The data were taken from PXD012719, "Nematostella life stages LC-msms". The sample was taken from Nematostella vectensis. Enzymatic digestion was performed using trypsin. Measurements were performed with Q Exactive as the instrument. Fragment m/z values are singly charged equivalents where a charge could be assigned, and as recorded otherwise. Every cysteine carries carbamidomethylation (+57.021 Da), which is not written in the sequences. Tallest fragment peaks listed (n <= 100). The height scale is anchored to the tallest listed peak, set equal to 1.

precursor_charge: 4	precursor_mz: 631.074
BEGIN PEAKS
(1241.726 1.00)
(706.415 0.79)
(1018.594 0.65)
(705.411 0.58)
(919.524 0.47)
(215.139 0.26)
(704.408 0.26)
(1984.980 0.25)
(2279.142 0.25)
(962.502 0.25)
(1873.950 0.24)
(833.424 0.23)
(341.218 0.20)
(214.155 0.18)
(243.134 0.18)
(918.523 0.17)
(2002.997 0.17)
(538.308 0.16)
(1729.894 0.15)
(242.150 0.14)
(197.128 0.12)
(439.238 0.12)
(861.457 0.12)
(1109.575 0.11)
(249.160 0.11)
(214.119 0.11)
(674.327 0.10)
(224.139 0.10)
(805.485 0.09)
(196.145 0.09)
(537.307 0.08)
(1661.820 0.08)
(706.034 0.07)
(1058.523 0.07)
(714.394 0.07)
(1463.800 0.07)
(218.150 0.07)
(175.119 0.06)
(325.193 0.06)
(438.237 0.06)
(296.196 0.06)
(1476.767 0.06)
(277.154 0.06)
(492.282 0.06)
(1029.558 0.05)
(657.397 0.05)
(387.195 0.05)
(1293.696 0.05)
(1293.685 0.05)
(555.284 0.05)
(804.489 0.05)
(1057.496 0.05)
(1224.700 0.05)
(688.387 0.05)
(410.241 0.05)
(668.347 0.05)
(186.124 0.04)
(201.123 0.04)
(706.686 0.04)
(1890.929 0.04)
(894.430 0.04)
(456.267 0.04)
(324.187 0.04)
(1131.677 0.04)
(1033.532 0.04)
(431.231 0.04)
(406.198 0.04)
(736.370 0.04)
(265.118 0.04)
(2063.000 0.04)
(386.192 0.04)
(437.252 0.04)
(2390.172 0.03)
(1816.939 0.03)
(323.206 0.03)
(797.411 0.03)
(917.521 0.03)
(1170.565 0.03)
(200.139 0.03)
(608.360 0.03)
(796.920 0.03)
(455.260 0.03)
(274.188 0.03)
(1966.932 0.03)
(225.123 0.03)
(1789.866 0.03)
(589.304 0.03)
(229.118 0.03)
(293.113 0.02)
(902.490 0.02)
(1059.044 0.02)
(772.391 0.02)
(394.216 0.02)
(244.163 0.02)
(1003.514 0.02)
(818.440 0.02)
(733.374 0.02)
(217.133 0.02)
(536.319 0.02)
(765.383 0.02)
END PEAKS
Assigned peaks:
- a2, 215.14
- y18-H2O, 1984.98
- y20, 2279.14
- y8, 962.50
- y17, 1873.95
- b2, 243.13
- y18, 2003.00
- y15, 1729.89
- int(GIA), 242.15
- y7, 861.46
- y9, 1109.58
- y19^3+, 706.03
- y6, 714.39
- y13, 1463.80
- y2, 218.15
- y11, 1293.70
- y9^2+, 555.28
- y2-NH3, 201.12
- y7^2+, 431.23
- b3, 406.20
- y21-H2O, 2390.17
- y16, 1816.94
- y2-H2O, 200.14
- y14^2+, 796.92
- b2-H2O, 225.12
- b16-H2O, 1789.87
Interpretation: LEYLEGSHEGIALFTFNRPEAK
Certainty: secure, 99%
Theoretical neutral mass: 2520.2649 Da
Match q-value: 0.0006
Measured neutral mass: 2520.267 Da
Residues whose order the peaks leave open: L1-E2, G10-I11, A12-L13, N17-E20, A21-K22